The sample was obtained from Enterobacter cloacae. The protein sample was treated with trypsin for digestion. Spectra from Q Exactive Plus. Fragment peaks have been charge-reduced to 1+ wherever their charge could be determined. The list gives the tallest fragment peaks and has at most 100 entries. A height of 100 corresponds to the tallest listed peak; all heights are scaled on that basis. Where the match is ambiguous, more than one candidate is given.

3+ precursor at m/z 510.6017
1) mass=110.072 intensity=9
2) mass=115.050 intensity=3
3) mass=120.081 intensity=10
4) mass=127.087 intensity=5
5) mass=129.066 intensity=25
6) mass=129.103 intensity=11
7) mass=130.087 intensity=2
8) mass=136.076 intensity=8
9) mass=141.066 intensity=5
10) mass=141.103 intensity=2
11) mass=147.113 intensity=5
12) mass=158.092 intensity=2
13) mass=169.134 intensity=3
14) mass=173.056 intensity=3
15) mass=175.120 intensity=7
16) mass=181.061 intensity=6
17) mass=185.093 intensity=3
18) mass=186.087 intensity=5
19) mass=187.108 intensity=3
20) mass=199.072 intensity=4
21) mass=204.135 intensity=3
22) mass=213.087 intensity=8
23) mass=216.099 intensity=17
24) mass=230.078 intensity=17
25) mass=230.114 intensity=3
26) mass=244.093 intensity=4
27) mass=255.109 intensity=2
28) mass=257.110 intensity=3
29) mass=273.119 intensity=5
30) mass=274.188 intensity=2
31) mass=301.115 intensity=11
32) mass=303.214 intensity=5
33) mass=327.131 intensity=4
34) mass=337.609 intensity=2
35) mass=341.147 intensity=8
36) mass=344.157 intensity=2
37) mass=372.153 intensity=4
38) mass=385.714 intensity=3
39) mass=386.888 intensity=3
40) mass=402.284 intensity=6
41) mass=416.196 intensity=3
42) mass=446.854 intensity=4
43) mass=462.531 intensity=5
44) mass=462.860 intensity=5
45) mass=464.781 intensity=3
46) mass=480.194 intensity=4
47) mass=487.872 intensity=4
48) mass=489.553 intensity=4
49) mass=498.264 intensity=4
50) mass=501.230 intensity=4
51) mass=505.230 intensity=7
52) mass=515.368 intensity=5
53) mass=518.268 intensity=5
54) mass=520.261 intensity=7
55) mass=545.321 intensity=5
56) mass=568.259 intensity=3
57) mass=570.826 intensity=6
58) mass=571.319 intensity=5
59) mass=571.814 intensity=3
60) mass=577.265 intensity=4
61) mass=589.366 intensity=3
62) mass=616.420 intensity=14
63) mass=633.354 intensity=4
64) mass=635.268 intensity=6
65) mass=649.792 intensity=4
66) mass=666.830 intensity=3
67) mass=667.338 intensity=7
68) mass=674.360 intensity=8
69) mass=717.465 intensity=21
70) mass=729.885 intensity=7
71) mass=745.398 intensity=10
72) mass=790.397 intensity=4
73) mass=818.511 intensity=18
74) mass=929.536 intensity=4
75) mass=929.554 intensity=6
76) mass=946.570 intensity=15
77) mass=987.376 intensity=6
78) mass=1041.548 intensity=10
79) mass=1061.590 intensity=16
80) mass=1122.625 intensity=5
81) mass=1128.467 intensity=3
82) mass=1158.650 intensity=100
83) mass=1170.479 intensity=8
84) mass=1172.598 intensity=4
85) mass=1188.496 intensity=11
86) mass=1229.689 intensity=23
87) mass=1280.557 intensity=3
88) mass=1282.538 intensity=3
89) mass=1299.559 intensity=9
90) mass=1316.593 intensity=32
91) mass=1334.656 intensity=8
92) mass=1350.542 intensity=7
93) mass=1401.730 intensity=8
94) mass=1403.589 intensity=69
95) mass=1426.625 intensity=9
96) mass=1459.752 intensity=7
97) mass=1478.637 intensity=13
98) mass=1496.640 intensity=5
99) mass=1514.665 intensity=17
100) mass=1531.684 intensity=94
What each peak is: y10 = 1158.650, b2 = 129.066, y11 = 1229.689, y6 = 717.465, y7 = 818.511, int(GGD) = 230.078, y9 = 1061.590, y8 = 946.570, y5 = 616.420, b4 = 301.115, y1-H2O = 129.103, int(PDQ) = 341.147, y13 = 1401.730, y14²⁺ = 729.885, y10-H2O²⁺ = 570.826, y3 = 402.284, y2 = 303.214, a4 = 273.119, b3 = 186.087, y10-NH3²⁺ = 571.319, y4 = 515.368, y1 = 147.113, b5 = 372.153, int(GDA) = 244.093, y8-NH3 = 929.536, y8-H2O²⁺ = 464.781, y1-NH3 = 130.087, a5 = 344.157, a3 = 158.092
Proposed peptides: {"AGGDAPDQTTTIVRK": "very high"}
Elemental formula: C63H108N20O24
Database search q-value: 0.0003
Measured neutral mass: 1528.783 Da
Residues whose order the peaks leave open: none